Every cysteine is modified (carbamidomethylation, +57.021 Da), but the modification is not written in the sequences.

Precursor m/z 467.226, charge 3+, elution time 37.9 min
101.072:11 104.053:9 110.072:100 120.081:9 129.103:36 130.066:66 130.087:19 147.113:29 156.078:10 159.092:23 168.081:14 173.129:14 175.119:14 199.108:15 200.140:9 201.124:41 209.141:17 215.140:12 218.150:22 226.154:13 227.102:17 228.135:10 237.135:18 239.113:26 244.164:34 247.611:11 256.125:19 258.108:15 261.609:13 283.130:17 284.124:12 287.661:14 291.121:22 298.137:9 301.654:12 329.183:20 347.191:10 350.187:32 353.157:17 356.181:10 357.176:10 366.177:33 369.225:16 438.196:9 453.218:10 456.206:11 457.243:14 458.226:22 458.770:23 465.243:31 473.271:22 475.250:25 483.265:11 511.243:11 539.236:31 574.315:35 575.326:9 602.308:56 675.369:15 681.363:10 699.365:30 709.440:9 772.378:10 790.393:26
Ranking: {"HTNWADTVQEAK": "99%"}
Chemical formula: C60H90N18O21
Monoisotopic mass: 1398.6528 Da
Matched intensity: 45%
Cleavages seen: 10 of 11
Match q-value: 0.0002
Order not fixed by the main ion series: H1-T2
Fragment matches:
* 147.113 = y1
* 218.150 = y2
* 347.191 = y3
* 475.250 = y4
* 574.315 = y5
* 287.661 = y5^2
* 675.369 = y6
* 790.393 = y7
* 239.113 = b2
* 353.157 = b3
* 539.236 = b4
* 129.103 = y1-H2O
* 130.087 = y1-NH3
* 200.140 = y2-H2O
* 201.124 = y2-NH3
* 329.183 = y3-H2O
* 457.243 = y4-H2O
* 458.226 = y4-NH3
* 772.378 = y7-H2O
* 261.609 = b4-NH3^2
* 511.243 = a4
* 357.176 = VQE internal
* 101.072 = immonium Q
* 110.072 = immonium H
* 159.092 = immonium W

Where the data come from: The digesting enzyme was trypsin. Setup: Q Exactive HF, HCD.